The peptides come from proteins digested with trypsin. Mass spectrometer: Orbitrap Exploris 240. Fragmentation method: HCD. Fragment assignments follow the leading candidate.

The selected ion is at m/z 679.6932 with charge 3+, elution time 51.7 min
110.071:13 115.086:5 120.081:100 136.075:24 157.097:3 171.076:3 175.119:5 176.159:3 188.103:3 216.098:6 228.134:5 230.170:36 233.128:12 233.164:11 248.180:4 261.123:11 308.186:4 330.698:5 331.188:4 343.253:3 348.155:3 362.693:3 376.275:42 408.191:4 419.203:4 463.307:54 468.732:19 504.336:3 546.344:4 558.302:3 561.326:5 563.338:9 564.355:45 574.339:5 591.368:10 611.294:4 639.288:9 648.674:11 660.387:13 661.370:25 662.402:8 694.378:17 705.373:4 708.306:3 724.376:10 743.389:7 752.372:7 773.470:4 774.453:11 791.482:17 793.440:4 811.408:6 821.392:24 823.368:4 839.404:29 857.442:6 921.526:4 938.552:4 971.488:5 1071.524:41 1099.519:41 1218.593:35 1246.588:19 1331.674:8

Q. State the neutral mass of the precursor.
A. 2036.058 Da, found by subtracting 1.00728 from the m/z and multiplying the difference by 3.

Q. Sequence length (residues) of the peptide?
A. 15 residues long.

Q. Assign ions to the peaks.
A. 376.275 -> y1; 463.307 -> y2; 564.355 -> y3; 791.482 -> y5; 938.552 -> y6; 419.203 -> b3; 639.288 -> b5; 752.372 -> b6; 839.404 -> b7; 468.732 -> b8++; 1099.519 -> b9; 1246.588 -> b10; 546.344 -> y3-H2O; 660.387 -> y4-H2O; 661.370 -> y4-NH3; 330.698 -> y4-H2O++; 331.188 -> y4-NH3++; 773.470 -> y5-H2O; 774.453 -> y5-NH3; 921.526 -> y6-NH3; 821.392 -> b7-H2O; 611.294 -> a5; 724.376 -> a6; 811.408 -> a7; 1071.524 -> a9; 1218.593 -> a10; 188.103 -> internal NT-CO; 216.098 -> internal NT; 228.134 -> internal IN; 233.128 -> internal PY-CO; 261.123 -> internal PY; 348.155 -> internal SPY; 408.191 -> internal PYF; 120.081 -> immonium F; 136.075 -> immonium Y; 230.170 -> intact tag

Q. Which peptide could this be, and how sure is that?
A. FDRGYISPYFINTSK[+229.1629]
P(correct): 99%
Other contenders: none close

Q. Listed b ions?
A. b3, b5, b6, b7, b8, b9 and b10.

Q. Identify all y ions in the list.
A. y1, y2, y3, y5 and y6.